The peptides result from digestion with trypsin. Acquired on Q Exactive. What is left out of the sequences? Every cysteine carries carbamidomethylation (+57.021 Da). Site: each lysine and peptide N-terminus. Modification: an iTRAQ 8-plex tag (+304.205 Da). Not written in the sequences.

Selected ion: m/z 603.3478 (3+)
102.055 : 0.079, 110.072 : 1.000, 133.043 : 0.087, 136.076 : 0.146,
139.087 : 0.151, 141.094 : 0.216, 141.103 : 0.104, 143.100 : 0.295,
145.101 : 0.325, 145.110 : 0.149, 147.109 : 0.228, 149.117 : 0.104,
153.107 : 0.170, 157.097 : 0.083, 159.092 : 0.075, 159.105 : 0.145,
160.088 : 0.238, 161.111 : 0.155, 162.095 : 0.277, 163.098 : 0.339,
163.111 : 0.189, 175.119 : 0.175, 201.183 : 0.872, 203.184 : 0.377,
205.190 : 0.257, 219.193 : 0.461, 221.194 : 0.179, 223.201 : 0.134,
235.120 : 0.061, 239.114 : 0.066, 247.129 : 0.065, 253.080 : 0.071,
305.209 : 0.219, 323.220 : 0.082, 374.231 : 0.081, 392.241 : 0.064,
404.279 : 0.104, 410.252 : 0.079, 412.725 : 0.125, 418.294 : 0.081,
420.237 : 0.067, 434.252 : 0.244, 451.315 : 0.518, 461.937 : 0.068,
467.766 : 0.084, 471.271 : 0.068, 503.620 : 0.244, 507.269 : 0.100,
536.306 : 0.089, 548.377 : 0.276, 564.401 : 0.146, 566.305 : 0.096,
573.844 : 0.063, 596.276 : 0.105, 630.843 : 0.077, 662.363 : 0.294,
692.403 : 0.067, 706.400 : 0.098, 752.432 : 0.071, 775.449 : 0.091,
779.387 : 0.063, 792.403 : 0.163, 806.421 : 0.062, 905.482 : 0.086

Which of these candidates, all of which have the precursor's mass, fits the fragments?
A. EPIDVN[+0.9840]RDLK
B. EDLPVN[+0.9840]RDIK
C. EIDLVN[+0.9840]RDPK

Choice C, EIDLVN[+0.9840]RDPK.

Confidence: 0.98
Peak labels: y1 451.315 | b3 662.363 | y2 548.377 | b1 434.252 | b4 775.449 | y5^2 467.766 | y4^2 410.252 | imm E 102.055 | b8^2 630.843 | y7^2 573.844